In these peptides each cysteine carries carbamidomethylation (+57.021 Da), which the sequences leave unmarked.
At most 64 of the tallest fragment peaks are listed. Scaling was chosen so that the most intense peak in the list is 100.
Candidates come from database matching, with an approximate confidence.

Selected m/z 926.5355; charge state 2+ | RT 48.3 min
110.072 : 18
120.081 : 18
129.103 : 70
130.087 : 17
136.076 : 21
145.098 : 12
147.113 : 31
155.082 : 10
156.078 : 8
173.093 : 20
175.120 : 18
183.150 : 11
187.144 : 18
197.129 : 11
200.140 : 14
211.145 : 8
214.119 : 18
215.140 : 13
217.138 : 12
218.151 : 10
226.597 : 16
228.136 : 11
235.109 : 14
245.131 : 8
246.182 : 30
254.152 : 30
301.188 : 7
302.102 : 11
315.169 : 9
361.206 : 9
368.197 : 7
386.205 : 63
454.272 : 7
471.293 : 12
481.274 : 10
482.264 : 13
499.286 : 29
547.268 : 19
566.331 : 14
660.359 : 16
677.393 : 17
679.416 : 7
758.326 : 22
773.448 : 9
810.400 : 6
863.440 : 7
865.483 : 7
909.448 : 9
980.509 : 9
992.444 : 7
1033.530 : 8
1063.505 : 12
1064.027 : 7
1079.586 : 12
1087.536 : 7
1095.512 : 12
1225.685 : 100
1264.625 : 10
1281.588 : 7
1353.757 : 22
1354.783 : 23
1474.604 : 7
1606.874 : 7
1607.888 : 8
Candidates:
1) ATVNIKPNLQIIADDVK: very strong
Modified residues: none | Monoisotopic mass: 1851.0466 Da | Precursor mass error: +5.3 ppm | Intensity explained: 60% | Stretches of unproven order: A1-T2, V3-N4, P7-Q10, A13-D14
Peak identities:
| m/z | ion |
|---|---|
| 129.103 | y1-18 |
| 130.087 | y1-17 |
| 145.098 | a2 |
| 147.113 | y1 |
| 155.082 | b2-18 |
| 173.093 | b2 |
| 200.140 | internal NI-28 |
| 214.119 | internal VN |
| 228.136 | internal NI |
| 246.182 | y2 |
| 254.152 | b3-18 |
| 302.102 | internal ADD |
| 315.169 | internal TVN |
| 361.206 | y3 |
| 368.197 | b4-18 |
| 386.205 | b4 |
| 471.293 | a5 |
| 481.274 | b5-18 |
| 482.264 | b5-17 |
| 499.286 | b5 |
| 547.268 | y5 |
| 566.331 | internal PNLQI |
| 660.359 | y6 |
| 677.393 | y12^2 |
| 679.416 | internal PNLQII |
| 773.448 | y7 |
| 1225.685 | y11 |
| 1606.874 | b15 |
| 1607.888 | b15 13C |

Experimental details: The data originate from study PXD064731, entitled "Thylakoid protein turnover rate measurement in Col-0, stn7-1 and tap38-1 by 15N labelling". The sample was prepared from Arabidopsis thaliana. Sample conditions: strain: Col-0; genotype: wild type; treatment: 15N metabolic labelling. The proteins underwent trypsin digestion. Precursors were fragmented using HCD; instrument: Orbitrap Exploris 240.